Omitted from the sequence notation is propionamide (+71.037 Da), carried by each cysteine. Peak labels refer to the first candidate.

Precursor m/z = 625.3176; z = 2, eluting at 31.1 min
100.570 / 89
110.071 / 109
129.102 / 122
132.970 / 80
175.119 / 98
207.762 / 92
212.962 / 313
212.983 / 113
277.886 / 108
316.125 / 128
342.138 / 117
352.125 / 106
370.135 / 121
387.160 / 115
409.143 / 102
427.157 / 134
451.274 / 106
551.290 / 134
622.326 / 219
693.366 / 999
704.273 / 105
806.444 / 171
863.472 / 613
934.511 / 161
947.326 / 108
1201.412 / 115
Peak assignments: y1 +R at 175.12; y5 at 551.29; y6 +A at 622.33; y7 +A at 693.37; y8 +I at 806.44; y9 +G at 863.47; y10 +A at 934.51; b4 at 316.13; b5 +A at 387.16; b5-NH3 at 370.14; b6-NH3 at 427.16
Matches:
#1 SGGNAGIAAAYAAR, 99%
PTMs: none; Chemical formula: C52H84N18O18; Calculated mass: 1248.6211 Da; Mass error: -0.4 ppm; Intensity explained: 62%; Bond coverage: 7 of 13; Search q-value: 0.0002; Protein: L-serine deaminase (SDSL, A5PKH5); Organism: Bos taurus; Measured neutral mass: 1248.621 Da; Specificity: one end was not made by the enzyme; Residues the ladder does not order: S1-N4, A10-A13

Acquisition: Material from Bos taurus was analysed. Proteins were subjected to digestion with trypsin. These spectra were measured on Q Exactive HF.